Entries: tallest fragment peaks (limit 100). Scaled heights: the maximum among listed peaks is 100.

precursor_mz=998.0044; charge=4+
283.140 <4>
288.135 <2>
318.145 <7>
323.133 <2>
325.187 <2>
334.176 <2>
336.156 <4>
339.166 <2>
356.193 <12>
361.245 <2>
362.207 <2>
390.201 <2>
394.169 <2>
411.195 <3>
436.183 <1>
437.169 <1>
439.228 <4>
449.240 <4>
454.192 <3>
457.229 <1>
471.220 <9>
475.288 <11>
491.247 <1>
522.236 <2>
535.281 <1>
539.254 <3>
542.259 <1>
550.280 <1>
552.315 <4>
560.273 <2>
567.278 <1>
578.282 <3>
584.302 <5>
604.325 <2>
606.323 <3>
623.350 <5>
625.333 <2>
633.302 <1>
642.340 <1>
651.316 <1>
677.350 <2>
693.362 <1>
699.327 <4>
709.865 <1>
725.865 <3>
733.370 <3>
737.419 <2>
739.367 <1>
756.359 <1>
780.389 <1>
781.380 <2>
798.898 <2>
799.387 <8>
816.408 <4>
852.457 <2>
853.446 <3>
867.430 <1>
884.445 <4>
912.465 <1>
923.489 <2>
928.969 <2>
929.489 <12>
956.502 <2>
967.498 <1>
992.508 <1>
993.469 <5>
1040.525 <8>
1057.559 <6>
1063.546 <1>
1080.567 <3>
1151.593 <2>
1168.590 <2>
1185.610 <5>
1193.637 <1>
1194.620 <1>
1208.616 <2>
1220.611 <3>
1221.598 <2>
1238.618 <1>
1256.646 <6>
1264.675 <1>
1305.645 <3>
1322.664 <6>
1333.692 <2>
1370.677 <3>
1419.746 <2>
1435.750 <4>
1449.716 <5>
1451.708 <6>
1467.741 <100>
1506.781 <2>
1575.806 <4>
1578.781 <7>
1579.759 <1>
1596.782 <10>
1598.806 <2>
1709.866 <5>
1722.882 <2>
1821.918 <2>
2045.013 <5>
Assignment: unknown
Measured neutral mass: 3987.988 Da

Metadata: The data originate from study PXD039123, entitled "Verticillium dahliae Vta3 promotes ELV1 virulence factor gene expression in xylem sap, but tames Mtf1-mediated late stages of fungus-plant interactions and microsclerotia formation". The sample was obtained from Verticillium dahliae JR2. The sample: strain: JR2; material: mycelium; medium: potato dextrose medium; time: 5 days growth; extract: GFP-Trap pull-down eluate. The proteins were cleaved with trypsin. The mass spectrometer was Q Exactive HF. Processing: isotope clusters collapsed and converted to charge 1; other peaks left as measured.